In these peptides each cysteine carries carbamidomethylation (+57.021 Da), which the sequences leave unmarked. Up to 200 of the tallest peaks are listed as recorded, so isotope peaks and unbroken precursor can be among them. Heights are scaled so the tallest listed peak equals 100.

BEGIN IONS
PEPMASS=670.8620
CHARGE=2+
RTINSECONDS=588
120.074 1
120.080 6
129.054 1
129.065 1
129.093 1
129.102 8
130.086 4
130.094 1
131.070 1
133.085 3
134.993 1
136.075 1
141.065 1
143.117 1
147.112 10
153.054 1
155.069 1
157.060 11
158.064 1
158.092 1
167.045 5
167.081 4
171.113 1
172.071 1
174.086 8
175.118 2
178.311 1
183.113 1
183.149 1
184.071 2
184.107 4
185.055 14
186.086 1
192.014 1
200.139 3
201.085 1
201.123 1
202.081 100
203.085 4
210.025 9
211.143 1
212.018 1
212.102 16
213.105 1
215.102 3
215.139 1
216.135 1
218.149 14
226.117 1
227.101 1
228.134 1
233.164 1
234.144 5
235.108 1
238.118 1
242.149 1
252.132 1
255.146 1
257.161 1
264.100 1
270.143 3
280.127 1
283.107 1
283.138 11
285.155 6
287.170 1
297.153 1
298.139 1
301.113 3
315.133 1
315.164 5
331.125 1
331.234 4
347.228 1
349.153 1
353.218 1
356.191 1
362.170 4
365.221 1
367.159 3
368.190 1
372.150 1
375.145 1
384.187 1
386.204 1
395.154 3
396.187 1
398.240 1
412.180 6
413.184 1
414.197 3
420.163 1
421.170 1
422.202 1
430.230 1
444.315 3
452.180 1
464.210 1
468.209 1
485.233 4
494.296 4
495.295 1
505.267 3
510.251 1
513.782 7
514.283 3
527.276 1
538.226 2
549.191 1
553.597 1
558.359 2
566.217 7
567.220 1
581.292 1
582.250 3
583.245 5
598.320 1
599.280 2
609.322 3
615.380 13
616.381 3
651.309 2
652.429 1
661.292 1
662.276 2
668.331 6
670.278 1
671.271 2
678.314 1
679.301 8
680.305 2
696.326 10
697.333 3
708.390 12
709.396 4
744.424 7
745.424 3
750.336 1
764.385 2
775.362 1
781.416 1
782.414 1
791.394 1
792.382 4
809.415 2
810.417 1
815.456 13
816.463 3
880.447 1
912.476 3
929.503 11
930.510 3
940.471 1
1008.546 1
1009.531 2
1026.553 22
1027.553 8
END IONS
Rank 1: SNLPNAEGNLIAK 99%
Formula: C57H97N17O20; Mass error: -0.1 ppm; Explained intensity: 64%; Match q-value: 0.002; Observed mass: 1339.709 Da; Termini: one end was not made by the enzyme
Matched peaks: [(147.112, "y1"), (218.149, "y2"), (331.234, "y3"), (444.315, "y4"), (558.359, "y5"), (615.380, "y6"), (744.424, "y7"), (815.456, "y8"), (929.503, "y9"), (1026.553, "y10"), (513.782, "y10^2+"), (202.081, "b2"), (315.164, "b3"), (129.102, "y1-H2O"), (130.086, "y1-NH3"), (200.139, "y2-H2O"), (201.123, "y2-NH3"), (912.476, "y9-NH3"), (1008.546, "y10-H2O"), (1009.531, "y10-NH3"), (505.267, "y10-NH3^2+"), (184.071, "b2-H2O"), (185.055, "b2-NH3"), (297.153, "b3-H2O"), (298.139, "b3-NH3"), (174.086, "a2"), (287.170, "a3"), (158.092, "internal NA-CO"), (172.071, "internal GN"), (183.149, "internal LP-CO"), (184.107, "internal PN-CO"), (186.086, "internal NA"), (201.085, "internal AE"), (211.143, "internal LP"), (212.102, "internal PN"), (228.134, "internal NL"), (283.138, "internal PNA"), (285.155, "internal GNL"), (301.113, "internal EGN"), (372.150, "internal NAEG"), (398.240, "internal GNLI"), (412.180, "internal PNAE"), (414.197, "internal EGNL"), (583.245, "internal PNAEGN"), (203.085, "b2 M+1"), (213.105, "internal PN M+1"), (413.184, "internal PNAE M+1"), (514.283, "y10^2+ M+1"), (616.381, "y6 M+1"), (745.424, "y7 M+1"), (816.463, "y8 M+1"), (930.510, "y9 M+1"), (1027.553, "y10 M+1")]

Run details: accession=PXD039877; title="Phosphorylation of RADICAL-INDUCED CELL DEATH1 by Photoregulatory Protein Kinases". The biological material was derived from Arabidopsis thaliana. Experimental condition: material: recombinant GST-RCD1 protein; extract: TiO2 phosphopeptide enrichment. Cleaved with trypsin. MS/MS on Q Exactive HF, fragmentation by HCD.